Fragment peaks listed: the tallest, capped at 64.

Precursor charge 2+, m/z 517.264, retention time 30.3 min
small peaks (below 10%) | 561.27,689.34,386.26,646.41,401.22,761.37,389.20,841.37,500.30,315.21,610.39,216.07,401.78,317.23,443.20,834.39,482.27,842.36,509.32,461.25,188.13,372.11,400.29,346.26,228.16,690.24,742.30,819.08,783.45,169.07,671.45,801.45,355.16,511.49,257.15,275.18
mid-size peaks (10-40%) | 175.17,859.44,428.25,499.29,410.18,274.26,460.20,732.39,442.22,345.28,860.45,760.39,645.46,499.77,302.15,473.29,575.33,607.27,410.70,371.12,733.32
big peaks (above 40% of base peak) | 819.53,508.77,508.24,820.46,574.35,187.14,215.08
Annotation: 175.17 y1 +R; 274.26 y2 +V; 345.28 y3 +A; 473.29 y4 +Q; 574.35 y5 +T; 645.46 y6 +A; 732.39 y7 +S; 819.53 y8 +S; 410.18 y8^2; 215.08 b2 +DV; 302.15 b3 +S; 389.20 b4 +S; 460.20 b5 +A; 561.27 b6 +T; 689.34 b7 +Q; 760.39 b8 +A; 859.44 b9 +V; 257.15 y2-17; 801.45 y8-18; 371.12 b4-18; 442.22 b5-18; 742.30 b8-18; 841.37 b9-18; 187.14 a2; 508.24 precursor-18^2; 443.20 b5-18 M+1; 461.25 b5 M+1; 575.33 y5 M+1; 646.41 y6 M+1; 690.24 b7 M+1; 733.32 y7 M+1; 761.37 b8 M+1; 820.46 y8 M+1; 860.45 b9 M+1
Interpretation: DVSSATQAVR
Confidence: 0.99
Other candidates: none
Modifications: none
Molecular formula: C41H72N14O17
Monoisotopic mass: 1032.5200 Da
Intensity explained: 74%
Bond coverage: 8 of 9
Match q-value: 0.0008
Organism: Prymnesium parvum
Residues whose order the peaks leave open: D1-V2

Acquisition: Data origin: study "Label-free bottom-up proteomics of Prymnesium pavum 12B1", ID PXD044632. Organism: Prymnesium parvum. Sample details: strain: 12B1; material: lyophilized cell pellet; extract: tryptic peptides (urea/SDS lysate). The peptides result from digestion with trypsin. Fragmentation was carried out by CID, with Orbitrap Fusion as the instrument. Fragment masses are of low resolution, good to about 0.5 m/z.